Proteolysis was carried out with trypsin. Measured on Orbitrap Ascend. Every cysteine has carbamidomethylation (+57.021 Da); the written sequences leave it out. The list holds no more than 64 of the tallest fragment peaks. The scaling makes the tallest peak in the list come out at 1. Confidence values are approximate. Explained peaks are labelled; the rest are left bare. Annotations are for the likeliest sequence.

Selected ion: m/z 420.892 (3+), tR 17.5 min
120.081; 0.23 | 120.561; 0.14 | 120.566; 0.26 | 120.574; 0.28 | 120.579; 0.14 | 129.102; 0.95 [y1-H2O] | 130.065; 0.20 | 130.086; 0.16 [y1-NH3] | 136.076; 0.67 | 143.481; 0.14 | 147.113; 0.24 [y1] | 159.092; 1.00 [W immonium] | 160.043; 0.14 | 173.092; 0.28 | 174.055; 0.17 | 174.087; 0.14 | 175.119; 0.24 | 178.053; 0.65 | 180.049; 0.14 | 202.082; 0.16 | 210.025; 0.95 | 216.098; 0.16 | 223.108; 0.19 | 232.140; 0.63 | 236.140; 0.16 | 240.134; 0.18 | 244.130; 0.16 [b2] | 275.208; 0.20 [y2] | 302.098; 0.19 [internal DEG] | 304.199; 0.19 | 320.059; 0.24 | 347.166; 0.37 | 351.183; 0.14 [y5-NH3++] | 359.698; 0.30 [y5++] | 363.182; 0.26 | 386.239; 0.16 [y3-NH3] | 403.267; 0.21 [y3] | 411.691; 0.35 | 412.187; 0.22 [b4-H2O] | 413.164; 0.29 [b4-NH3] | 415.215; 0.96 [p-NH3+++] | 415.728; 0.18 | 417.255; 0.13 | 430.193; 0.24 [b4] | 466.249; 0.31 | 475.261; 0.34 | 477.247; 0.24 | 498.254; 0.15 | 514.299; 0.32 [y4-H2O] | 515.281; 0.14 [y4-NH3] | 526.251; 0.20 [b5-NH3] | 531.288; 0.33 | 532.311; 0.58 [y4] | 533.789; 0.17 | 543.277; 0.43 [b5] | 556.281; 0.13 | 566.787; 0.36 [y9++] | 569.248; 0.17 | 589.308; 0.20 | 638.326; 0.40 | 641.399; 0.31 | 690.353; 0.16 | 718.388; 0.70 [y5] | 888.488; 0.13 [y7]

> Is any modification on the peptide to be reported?
The answer is no.

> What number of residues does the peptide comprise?
Peptide length = 10 residues.

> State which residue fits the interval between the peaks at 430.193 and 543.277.
Subtraction gives 113.084, which matches the residue mass of leucine or isoleucine (L/I) (113.084).

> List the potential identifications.
KDEGIWEQKK
P(correct): 0.99

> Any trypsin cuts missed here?
The sequence shows 2: after K1 and K9.

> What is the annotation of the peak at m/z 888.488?
m/z 888.488 corresponds to y7, i.e. the last 7 residues (GIWEQKK), charge 1+.

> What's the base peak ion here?
m/z 159.092 = W immonium; the immonium ion of tryptophan.

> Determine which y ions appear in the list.
y1, y2, y3, y4, y5, y7 and y9.